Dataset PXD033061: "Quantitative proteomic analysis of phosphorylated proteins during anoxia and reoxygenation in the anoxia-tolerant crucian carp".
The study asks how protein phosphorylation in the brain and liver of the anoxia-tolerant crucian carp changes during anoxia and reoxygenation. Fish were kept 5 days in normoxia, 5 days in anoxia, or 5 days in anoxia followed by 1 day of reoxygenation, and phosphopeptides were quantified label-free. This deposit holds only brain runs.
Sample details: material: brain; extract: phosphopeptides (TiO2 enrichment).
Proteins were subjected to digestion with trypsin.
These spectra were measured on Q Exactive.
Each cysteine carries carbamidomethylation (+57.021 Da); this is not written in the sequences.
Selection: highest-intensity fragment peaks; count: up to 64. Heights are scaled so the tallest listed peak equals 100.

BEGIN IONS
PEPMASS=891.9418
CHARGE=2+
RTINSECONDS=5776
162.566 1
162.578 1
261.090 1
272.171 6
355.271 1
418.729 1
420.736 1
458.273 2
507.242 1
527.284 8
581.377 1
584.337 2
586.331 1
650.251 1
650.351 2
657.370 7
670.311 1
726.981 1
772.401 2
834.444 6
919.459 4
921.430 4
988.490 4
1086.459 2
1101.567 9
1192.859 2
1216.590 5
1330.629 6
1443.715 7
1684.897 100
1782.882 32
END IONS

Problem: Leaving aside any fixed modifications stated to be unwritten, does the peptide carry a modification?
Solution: Yes - phosphorylation on S7.

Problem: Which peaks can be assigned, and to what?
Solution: {"272.171": "y2", "458.273": "y4", "586.331": "y5", "657.370": "y6", "772.401": "y7", "919.459": "y8", "1086.459": "y9", "355.271": "b3", "584.337": "b5", "988.490": "y9-98", "1101.567": "y10-98", "1216.590": "y11-98", "1330.629": "y12-98", "1443.715": "y13-98", "1782.882": "parent"}

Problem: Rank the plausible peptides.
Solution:
#1 KILNDLS[+79.9663]FDAQSVPR | 99%

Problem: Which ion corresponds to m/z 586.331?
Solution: The peak at m/z 586.331 belongs to y5, i.e. the last 5 residues (QSVPR), charge 1+.

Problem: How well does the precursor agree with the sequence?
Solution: Against the calculated m/z of 891.9429, the error is -1.3 ppm.

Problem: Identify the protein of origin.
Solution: Cyclic AMP-responsive element-binding protein 1a (creb1a, A0A6P6JKA9, Carassius auratus), residues 114 to 128 (not unique: other genes encoding it, 1).

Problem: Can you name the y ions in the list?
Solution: y2, y4, y5, y6, y7, y8 and y9.